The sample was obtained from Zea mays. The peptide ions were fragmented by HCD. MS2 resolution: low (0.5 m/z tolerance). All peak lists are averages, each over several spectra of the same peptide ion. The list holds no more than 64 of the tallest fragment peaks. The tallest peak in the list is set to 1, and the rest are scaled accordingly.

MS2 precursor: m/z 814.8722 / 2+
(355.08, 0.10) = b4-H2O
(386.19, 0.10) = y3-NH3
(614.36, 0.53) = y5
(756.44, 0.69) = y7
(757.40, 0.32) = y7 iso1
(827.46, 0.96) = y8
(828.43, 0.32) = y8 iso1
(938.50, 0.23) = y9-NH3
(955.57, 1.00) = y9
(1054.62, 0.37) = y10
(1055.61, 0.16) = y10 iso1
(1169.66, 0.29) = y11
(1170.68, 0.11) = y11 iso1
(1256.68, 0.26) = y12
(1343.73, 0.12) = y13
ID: GNNSSDVQAAANPNNR [99%]
Molecular formula: C62H101N25O27; Bonds covered: 8 of 15